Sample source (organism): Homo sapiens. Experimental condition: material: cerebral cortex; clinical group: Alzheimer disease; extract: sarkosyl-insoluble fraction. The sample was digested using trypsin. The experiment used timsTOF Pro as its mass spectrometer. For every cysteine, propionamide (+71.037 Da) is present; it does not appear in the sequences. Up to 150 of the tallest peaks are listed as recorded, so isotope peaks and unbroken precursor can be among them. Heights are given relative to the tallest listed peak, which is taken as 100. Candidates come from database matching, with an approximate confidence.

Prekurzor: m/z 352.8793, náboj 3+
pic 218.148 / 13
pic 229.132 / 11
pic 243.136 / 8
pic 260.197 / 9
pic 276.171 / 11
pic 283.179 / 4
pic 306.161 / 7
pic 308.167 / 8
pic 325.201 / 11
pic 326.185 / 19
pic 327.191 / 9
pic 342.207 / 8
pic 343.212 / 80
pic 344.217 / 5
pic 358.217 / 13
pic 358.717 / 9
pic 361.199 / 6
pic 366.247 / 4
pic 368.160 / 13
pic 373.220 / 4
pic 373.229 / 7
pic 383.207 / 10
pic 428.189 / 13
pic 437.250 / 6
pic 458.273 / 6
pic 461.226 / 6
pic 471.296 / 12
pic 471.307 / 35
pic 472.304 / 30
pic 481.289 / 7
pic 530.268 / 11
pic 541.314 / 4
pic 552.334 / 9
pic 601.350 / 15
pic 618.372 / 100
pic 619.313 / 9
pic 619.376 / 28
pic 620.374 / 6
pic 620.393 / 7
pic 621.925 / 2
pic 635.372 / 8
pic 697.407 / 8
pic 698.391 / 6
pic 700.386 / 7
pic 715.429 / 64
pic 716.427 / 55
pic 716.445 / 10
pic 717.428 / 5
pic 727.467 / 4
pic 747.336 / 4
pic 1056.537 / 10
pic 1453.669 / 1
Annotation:
343.212 → y3
471.307 → y4
618.372 → y5
715.429 → y6
358.217 → y6(2+)
243.136 → b2
342.207 → b3
229.132 → y2-NH3
325.201 → y3-H2O
326.185 → y3-NH3
601.350 → y5-NH3
276.171 → internal FK
373.229 → internal PFK
541.314 → internal PFKPA
327.191 → y3-NH3 M+1
344.217 → y3 M+1
358.717 → y6(2+) M+1
619.376 → y5 M+1
620.374 → y5 M+2
716.427 → y6 M+1
717.428 → y6 M+2
Top candidate: IEVPFKPAR [confident]
Mods: none
Calculated monoisotopic mass: 1055.6128 Da
Precursor mass error: +3.1 ppm
Backbone bonds with an ion: 5 of 8
Protein match: Cytoplasmic aconitate hydratase (ACO1, P21399)
Position in protein: 74-82
Organism: Homo sapiens
Precursor neutral mass: 1055.616 Da
Order not fixed by the main ion series: I1-E2, P7-R9